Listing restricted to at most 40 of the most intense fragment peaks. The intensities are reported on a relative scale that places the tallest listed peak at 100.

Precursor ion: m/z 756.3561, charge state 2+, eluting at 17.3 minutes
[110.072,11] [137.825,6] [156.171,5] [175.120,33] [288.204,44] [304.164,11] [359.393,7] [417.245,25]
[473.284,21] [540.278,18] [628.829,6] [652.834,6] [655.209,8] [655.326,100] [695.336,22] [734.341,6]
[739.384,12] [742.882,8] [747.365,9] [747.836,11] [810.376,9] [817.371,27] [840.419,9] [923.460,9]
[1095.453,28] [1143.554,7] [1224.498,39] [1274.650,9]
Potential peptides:
1. SDTERIDYDEIR (almost certain)
Modified residues: none; Elemental formula: C62H98N18O26; Monoisotopic mass: 1510.6900 Da; Share of listed intensity explained: 72%; Bond coverage: 8 of 11; From protein: Serine hydroxymethyltransferase (glyA, A0A8S0W6D0); Location: 149-160
Peak labels:
- 175.120: y1
- 288.204: y2
- 417.245: y3
- 695.336: y5
- 810.376: y6
- 923.460: y7
- 540.278: y8++
- 655.326: y10++
- 817.371: b7
- 1095.453: b9
- 1224.498: b10
- 747.836: prec-NH3++

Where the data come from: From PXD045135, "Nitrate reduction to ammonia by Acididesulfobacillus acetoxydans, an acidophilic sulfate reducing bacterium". The sample was taken from Acididesulfobacillus acetoxydans. Conditions of this sample: strain: DSM 29876; material: cells; medium: anoxic basal medium with glycerol and yeast extract; time: mid-exponential phase; treatment: sulfate as electron acceptor (20 mM sulfate). Digested with trypsin. The spectra come from Orbitrap Exploris 480, and fragmentation was by HCD.